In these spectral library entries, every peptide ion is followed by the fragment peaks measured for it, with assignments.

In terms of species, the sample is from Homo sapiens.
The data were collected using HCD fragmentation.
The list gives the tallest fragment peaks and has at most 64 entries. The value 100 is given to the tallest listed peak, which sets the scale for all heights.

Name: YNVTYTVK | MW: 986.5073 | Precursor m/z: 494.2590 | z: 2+
mz	norm. int.	annotation
70.066	7
72.081	27	imm V
74.060	3	imm T
84.081	2	imm K-NH3
86.097	46
87.056	11	imm N
88.039	9
91.054	2
104.053	2
110.071	2
129.102	8	y1-H2O
130.086	3	y1-NH3
136.075	100	imm Y
147.043	2
147.112	12	y1
173.128	23	VT-CO internal
181.096	2
184.071	7
189.069	2
196.144	6
201.123	9	VT internal
203.120	8
212.066	3
224.138	16
229.093	10
233.092	15
243.842	3
243.863	2
246.180	8	y2
250.119	3	a2
253.154	2
261.085	9	b2-NH3
278.113	20	b2
288.138	4
297.156	2
310.213	7
320.707	2
332.158	2
333.192	4
337.219	3
338.208	8
342.175	2
346.177	2
347.226	9	y3
348.156	3
428.278	2
447.220	6
477.235	2
510.292	8	y4
531.287	7
532.293	7
611.339	15	y5
646.336	3
707.910	2
710.404	17	y6
731.288	2
733.499	3
757.936	2
759.420	3
788.424	22
807.419	6	y7-NH3
824.447	10	y7
883.446	3
888.475	3
//
Est. probability: 0.99